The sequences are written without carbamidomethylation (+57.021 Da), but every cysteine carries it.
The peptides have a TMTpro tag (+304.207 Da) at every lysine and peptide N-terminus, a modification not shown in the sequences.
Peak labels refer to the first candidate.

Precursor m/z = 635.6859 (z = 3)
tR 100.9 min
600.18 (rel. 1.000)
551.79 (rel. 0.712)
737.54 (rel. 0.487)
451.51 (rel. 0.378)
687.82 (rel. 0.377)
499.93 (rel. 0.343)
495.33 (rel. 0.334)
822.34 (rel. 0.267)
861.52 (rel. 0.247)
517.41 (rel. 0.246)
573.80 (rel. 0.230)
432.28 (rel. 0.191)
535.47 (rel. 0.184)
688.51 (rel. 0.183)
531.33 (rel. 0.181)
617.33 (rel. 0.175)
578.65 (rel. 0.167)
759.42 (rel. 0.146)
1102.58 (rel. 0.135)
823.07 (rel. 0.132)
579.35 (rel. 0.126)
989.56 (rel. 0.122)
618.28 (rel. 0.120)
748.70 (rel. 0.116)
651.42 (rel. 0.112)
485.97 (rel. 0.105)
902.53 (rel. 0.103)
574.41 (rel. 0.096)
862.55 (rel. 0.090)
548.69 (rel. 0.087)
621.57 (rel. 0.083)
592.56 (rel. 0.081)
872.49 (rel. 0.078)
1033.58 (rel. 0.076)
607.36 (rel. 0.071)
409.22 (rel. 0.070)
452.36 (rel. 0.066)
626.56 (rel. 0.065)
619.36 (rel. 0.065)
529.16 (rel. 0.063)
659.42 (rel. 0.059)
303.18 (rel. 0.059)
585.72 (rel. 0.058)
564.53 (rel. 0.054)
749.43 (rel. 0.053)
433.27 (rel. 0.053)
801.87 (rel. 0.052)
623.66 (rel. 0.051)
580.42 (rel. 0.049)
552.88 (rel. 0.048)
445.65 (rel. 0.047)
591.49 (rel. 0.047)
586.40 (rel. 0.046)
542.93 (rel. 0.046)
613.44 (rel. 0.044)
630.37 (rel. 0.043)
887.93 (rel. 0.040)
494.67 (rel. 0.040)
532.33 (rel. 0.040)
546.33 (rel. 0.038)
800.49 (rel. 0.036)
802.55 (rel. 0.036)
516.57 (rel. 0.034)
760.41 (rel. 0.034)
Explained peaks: y2+ at 303.18 | y3+ at 432.28 | y4+ at 531.33 | y5+ at 630.37 | y6+ at 759.42 | y7+ at 872.49 | b2+ at 546.33 | b3+ at 659.42 | b5+ at 902.53 | b6+ at 1033.58 | b6++ at 517.41 | b7++ at 573.80 | b9++ at 687.82 | y5-NH3+ at 613.44 | y4+ 13C at 532.33 | y6+ 13C at 760.41
Best candidate: QILNEMLEVVEQR
Match confidence: probable, 90%
Modified residues: only the fixed ones
Calculated mass: 1904.0362 Da
Precursor error: -0.2 ppm
Matched intensity: 22%
Cleavages seen: 9 of 12
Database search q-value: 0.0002
Source protein: [F-actin]-monooxygenase MICAL3 (MICAL3, Q7RTP6)
Residues: 1955-1967
Observed mass: 1904.036 Da
Stretches of unproven order: Q1-I2, N4-E5, Q12-R13

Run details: Material from Homo sapiens was analysed. The sample: material: retina (macular punch inferior to fovea); mixed in multiplex: post-mortem interval 12 h and 18 h, 7 donors; fraction: high pH fraction 27% acetonitrile. Peptides were generated by digestion with trypsin. Spectra were recorded on Orbitrap Eclipse using CID fragmentation. Fragment masses are of low resolution, good to about 0.5 m/z.